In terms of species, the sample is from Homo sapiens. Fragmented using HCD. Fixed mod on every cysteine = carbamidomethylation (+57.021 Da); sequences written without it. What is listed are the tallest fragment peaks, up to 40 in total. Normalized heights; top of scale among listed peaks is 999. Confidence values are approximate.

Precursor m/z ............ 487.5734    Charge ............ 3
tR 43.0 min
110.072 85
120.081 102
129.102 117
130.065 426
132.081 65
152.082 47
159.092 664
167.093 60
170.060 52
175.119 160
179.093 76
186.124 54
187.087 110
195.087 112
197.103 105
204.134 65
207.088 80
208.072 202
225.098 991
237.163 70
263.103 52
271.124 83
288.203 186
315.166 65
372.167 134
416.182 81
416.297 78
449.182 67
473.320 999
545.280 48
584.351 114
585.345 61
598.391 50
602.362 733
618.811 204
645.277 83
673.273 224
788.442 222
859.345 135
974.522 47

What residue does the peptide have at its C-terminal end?
Arginine, written R.

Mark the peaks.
[(175.119, "y1+ +R"), (288.203, "y2+ +L"), (416.297, "y3+ +K"), (473.320, "y4+ +G"), (237.163, "y4++"), (602.362, "y5+ +E"), (788.442, "y6+ +W"), (974.522, "y7+ +W"), (545.280, "y8++ +D"), (618.811, "y9++ +F"), (225.098, "b2+ +SH"), (372.167, "b3+ +F"), (673.273, "b5+ +DW"), (859.345, "b6+ +W"), (584.351, "y5-H2O+"), (207.088, "b2-H2O+"), (197.103, "a2+"), (645.277, "a5+"), (186.124, "int(GK)"), (263.103, "int(FD)"), (315.166, "int(EGK)"), (449.182, "int(FDW)"), (110.072, "Imm-H"), (120.081, "Imm-F"), (159.092, "Imm-W")]

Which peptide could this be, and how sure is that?
SHFDWWEGKLR
ID confidence: secure, 99%